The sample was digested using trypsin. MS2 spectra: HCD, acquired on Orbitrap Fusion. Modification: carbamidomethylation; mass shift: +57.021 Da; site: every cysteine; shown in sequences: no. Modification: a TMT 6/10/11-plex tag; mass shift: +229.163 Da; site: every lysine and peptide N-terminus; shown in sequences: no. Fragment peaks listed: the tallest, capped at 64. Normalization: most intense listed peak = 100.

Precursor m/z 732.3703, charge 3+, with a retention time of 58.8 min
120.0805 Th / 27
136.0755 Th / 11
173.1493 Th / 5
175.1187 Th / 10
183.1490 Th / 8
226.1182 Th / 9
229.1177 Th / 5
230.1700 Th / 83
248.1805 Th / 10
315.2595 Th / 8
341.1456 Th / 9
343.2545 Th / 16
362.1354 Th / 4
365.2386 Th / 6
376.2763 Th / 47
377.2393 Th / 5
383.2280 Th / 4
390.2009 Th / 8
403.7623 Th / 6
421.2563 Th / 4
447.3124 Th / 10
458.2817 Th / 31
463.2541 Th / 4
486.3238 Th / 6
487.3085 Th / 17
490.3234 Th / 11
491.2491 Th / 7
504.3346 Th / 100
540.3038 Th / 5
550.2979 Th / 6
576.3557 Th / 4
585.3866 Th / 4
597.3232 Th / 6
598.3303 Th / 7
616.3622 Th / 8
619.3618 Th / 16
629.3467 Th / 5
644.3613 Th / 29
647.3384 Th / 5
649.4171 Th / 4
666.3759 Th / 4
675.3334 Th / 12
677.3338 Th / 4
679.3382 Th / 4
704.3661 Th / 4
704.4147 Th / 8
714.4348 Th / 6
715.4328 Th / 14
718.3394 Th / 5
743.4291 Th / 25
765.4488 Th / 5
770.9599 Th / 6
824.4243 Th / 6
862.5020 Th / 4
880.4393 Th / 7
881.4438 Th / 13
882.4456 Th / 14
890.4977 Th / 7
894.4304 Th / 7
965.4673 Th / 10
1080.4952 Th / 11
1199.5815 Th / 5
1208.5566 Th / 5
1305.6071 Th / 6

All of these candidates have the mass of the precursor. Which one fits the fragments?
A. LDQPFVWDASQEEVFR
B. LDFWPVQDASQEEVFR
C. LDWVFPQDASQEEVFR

The answer is C, LDWVFPQDASQEEVFR.

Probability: 99%
Peak labels: [(120.0805, "imm(F)"), (175.1187, "y1+"), (230.1700, "cleaved tag"), (315.2595, "a1+"), (341.1456, "int PQD"), (343.2545, "b1+"), (421.2563, "y3+"), (458.2817, "b2+"), (550.2979, "y4+"), (616.3622, "a3+"), (644.3613, "b3+"), (679.3382, "y5+"), (715.4328, "a4+"), (743.4291, "b4+"), (862.5020, "a5+"), (890.4977, "b5+"), (894.4304, "y7+"), (965.4673, "y8+"), (1080.4952, "y9+"), (1208.5566, "y10+"), (1305.6071, "y11+")]